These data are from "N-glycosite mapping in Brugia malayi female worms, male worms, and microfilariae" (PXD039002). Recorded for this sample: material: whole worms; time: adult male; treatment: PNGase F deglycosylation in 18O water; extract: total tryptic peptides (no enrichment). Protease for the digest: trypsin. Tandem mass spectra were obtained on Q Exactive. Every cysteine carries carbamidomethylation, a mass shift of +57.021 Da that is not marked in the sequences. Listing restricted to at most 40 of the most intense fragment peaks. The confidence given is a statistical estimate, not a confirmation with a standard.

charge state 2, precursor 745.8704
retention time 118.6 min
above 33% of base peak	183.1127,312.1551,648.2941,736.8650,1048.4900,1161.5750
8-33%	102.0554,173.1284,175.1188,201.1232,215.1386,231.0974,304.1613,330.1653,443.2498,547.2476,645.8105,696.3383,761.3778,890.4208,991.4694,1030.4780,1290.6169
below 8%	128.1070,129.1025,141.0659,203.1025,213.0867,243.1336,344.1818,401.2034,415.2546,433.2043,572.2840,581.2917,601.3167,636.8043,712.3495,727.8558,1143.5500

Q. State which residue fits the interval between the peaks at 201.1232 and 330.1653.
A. Gap of 129.0421 observed, consistent with residue mass 129.0426 for glutamate (E).

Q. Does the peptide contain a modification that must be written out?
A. Negative.

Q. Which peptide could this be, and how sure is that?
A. VTELGTELTNEER (confidence 99%)

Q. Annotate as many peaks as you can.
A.
mz,ion
175.1188,y1
304.1613,y2
433.2043,y3
547.2476,y4
648.2941,y5
761.3778,y6
890.4208,y7
991.4694,y8
1048.4900,y9
1161.5750,y10
581.2917,y10 2+
1290.6169,y11
645.8105,y11 2+
696.3383,y12 2+
201.1232,b2
330.1653,b3
443.2498,b4
601.3167,b6
1030.4780,y9-H2O
572.2840,y10-H2O 2+
636.8043,y11-H2O 2+
183.1127,b2-H2O
312.1551,b3-H2O
712.3495,b7-H2O
173.1284,a2
415.2546,a4
736.8650,p-H2O 2+
203.1025,int TE-CO
213.0867,int TE-H2O
215.1386,int LT
231.0974,int TE
243.1336,int EL
344.1818,int TEL
401.2034,int TELG
102.0554,immonium E

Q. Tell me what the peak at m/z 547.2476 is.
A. m/z 547.2476 is labelled y4, which refers to the last 4 residues (NEER), charge 1+.